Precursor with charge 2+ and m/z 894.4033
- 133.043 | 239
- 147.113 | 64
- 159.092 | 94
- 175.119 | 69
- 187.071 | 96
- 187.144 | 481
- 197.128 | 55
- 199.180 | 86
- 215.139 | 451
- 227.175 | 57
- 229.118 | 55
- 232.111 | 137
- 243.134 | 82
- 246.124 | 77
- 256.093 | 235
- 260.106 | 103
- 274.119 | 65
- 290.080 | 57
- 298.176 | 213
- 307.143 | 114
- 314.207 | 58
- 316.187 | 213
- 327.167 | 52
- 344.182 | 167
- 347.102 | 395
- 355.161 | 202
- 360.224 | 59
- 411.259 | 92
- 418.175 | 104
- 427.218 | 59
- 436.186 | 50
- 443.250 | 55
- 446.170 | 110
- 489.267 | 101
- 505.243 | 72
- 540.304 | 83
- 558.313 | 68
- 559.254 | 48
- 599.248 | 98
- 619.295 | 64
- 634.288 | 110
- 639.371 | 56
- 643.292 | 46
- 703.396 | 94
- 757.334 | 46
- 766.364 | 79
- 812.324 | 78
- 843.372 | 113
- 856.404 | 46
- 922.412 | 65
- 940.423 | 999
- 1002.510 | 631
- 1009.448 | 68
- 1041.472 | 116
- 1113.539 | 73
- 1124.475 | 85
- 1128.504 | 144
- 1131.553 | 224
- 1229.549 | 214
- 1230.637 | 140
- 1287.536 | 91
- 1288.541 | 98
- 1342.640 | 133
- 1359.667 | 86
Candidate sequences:
  GEC(+57.02)VLTSTPPFYEC(+57.02)K [high, 99%]
Modifications: carbamidomethylation on C3 and carbamidomethylation on C14
Formula: C78H118N18O26S2
Calculated mass: 1786.7906 Da
Mass error: +0.8 ppm
Matched intensity: 38%
Observed mass: 1786.792 Da
Matched peaks: {"133.04": "imm. C(cam)", "147.11": "y1", "187.07": "b2", "307.14": "y2", "314.21": "internal VLT", "347.10": "b3", "418.18": "y3-18", "436.19": "y3", "446.17": "b4", "505.24": "internal PPFY", "559.25": "b5", "599.25": "y4", "634.29": "internal PPFYE", "843.37": "y6", "922.41": "y7-18", "940.42": "y7", "1041.47": "y8", "1128.50": "y9", "1229.55": "y10", "1342.64": "y11"}
Probable co-eluting peptide: TITLEVEPSDTIENVK [z=2] - b2 215.14, b3 316.19, y3 360.22, y4 489.27, b5 558.31, y6 703.40, y9 1002.51, y10 1131.55, y12 1359.67

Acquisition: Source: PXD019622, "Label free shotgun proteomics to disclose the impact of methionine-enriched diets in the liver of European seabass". Source species: Dicentrarchus labrax. Experimental condition: material: liver; time: 85 days of feeding. Peptides were generated by digestion with trypsin. Instrument | Q Exactive.